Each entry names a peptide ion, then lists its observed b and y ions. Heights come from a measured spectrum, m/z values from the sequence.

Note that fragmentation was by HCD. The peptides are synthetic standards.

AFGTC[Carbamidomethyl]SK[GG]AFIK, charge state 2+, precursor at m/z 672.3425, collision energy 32
147.113	73	y1
219.113	49	b2
260.197	45	y2
276.134	21	b3
407.265	20	y3
478.302	33	y4
484.255	19	y7(2+)
534.779	19	y8(2+)
563.290	20	y9(2+)
636.824	20	y10(2+)
720.440	20	y5
807.472	58	y6
866.383	12	b7
967.503	60	y7
1068.551	32	y8
1125.572	100	y9

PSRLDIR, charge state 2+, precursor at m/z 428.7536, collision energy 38
175.119	29	y1
185.092	2	b2
285.156	6	b5(2+)
288.203	100	y2
341.193	11	b3
380.227	1	y6(2+)
403.230	2	y3
454.277	3	b4
516.314	4	y4
569.304	58	b5
682.388	2	b6

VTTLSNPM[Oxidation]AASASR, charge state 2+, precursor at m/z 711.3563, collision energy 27
175.119	1	y1
201.123	8	b2
262.151	4	y2
302.171	8	b3
333.188	4	y3
403.695	13	y8(2+)
415.255	5	b4
420.220	12	y4
460.716	4	y9(2+)
491.257	9	y5
502.287	4	b5
504.232	3	y10(2+)
560.774	6	y11(2+)
562.294	8	y6
611.298	15	y12(2+)
616.330	9	b6
661.822	5	y13(2+)
709.330	4	y7
806.383	100	y8
920.425	33	y9
931.455	1	b9
1002.492	2	b10
1007.457	56	y10
1120.542	10	y11
1221.589	11	y12

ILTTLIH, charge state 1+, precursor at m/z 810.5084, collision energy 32
156.077	100	y1
227.175	36	b2
269.161	71	y2
328.223	28	b3
382.245	20	y3
429.271	82	b4
483.293	14	y4
542.355	59	b5
584.340	18	y5
655.439	8	b6

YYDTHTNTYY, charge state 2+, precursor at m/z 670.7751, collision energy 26
182.081	63	y1
327.134	13	b2
345.145	32	y2
442.161	3	b3
446.192	1	y3
448.183	3	b7(2+)
498.707	15	b8(2+)
580.238	3	b9(2+)
680.267	7	b5
781.315	10	b6
798.342	4	y6
895.358	17	b7
899.389	5	y7
996.406	100	b8
1014.416	29	y8
1159.469	37	b9
1177.480	12	y9